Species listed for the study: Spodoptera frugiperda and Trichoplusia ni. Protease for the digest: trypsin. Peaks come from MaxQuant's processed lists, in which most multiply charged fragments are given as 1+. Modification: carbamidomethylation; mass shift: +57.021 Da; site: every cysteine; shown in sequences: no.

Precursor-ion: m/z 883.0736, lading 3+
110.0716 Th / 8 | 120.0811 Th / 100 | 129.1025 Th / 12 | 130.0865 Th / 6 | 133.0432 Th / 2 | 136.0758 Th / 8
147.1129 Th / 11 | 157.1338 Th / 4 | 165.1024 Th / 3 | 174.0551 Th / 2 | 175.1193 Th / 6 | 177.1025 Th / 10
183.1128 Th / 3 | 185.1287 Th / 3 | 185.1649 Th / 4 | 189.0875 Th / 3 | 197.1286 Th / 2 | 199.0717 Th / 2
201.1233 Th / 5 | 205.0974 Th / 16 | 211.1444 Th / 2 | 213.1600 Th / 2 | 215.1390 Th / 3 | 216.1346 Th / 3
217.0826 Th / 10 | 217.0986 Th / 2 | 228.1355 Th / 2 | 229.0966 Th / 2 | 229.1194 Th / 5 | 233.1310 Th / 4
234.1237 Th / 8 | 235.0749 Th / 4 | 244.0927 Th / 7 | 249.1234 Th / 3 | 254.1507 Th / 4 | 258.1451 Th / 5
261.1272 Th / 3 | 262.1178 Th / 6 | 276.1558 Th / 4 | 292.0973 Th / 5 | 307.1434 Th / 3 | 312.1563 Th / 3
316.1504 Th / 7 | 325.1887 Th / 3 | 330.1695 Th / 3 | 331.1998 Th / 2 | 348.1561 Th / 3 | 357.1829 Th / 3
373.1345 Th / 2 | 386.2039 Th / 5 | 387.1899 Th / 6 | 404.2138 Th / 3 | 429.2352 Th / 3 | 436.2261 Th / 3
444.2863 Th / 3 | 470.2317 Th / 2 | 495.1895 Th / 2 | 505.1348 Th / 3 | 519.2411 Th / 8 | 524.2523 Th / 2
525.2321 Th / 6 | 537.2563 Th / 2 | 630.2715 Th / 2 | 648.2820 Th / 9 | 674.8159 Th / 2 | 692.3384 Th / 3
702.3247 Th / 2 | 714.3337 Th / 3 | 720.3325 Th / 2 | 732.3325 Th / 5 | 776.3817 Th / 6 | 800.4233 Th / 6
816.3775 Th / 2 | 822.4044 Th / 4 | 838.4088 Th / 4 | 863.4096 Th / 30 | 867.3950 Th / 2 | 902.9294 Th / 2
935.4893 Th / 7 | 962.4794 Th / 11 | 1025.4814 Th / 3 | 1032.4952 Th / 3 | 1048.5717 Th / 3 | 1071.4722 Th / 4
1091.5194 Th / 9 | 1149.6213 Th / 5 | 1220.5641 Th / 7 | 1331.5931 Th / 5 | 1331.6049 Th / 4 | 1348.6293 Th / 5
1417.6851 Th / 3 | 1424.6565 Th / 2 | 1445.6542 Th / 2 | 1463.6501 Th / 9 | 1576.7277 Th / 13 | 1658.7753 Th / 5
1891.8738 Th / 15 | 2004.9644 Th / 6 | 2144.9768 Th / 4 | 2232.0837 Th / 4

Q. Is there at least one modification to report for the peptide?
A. Yes, oxidation on M6.

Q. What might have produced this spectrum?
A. FGFGSM(+15.99)LSEVLDQEEVSKEDQEK 0.99

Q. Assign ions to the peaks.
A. 120.08 is imm(F); 129.10 is y1-H2O; 130.09 is y1-NH3; 147.11 is y1; 177.10 is a2; 183.11 is internal-LS-H2O; 185.16 is internal-VL-CO; 189.09 is internal-SE-CO; 199.07 is internal-SE-H2O; 201.12 is internal-LS; 205.10 is b2; 213.16 is internal-VL; 216.13 is internal-SK; 217.08 is internal-SE; 229.12 is internal-EV; 233.13 is internal-M(+15.99)L-CO; 235.07 is internal-SM(+15.99); 244.09 is internal-DQ; 258.15 is y2-H2O; 261.13 is internal-M(+15.99)L; 262.12 is internal-GFG; 276.16 is y2; 292.10 is internal-GSM(+15.99); 316.15 is internal-SEV; 348.16 is internal-SM(+15.99)L; 373.13 is internal-DQE; 386.20 is y3-H2O; 387.19 is y3-NH3; 404.21 is y3; 429.24 is internal-LSEV; 519.24 is y4; 537.26 is y9-H2O++; 630.27 is y5-H2O; 648.28 is y5; 674.82 is y11++; 692.34 is b7-CH4SO; 732.33 is y12++; 776.38 is y6; 838.41 is y14++; 863.41 is y7; 902.93 is y15++; 962.48 is y8; 1071.47 is b10; 1091.52 is y9; 1220.56 is y10; 1331.59 is y11-NH3; 1348.63 is y11; 1445.65 is y12-H2O; 1463.65 is y12; 1576.73 is y13; 1658.78 is y14-NH3; 1891.87 is y16; 2004.96 is y17

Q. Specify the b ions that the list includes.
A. b2 and b10.